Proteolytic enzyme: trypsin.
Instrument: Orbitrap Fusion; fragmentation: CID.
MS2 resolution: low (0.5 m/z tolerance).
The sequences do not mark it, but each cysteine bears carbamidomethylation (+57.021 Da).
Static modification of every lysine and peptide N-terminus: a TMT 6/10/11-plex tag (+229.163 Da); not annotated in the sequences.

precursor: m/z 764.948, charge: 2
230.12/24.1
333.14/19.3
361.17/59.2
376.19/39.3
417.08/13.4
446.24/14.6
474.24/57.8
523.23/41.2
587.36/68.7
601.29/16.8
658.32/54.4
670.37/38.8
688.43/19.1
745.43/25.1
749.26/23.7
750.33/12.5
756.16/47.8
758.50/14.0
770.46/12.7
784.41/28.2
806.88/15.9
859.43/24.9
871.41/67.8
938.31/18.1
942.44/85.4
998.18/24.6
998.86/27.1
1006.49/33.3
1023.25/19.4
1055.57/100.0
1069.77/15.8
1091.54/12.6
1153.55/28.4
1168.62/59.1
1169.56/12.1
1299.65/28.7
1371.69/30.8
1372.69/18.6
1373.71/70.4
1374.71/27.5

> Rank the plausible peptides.
1. MILASNFFK (firm)

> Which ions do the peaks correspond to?
333.14 -> a1, 361.17 -> b1, 376.19 -> y1, 446.24 -> a2, 474.24 -> b2, 523.23 -> y2, 587.36 -> b3, 658.32 -> b4, 670.37 -> y3, 745.43 -> b5, 756.16 -> prec-H2O^2, 784.41 -> y4, 859.43 -> b6, 871.41 -> y5, 942.44 -> y6, 1006.49 -> b7, 1055.57 -> y7, 1153.55 -> b8, 1168.62 -> y8, 1169.56 -> y8 13C

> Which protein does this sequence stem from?
Cytosolic 10-formyltetrahydrofolate dehydrogenase (ALDH1L1, O75891), residues 299 to 307.

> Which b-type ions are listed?
b1, b2, b3, b4, b5, b6, b7 and b8.

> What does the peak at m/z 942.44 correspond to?
m/z 942.44 = y6; the last 6 residues (ASNFFK), charge 1+.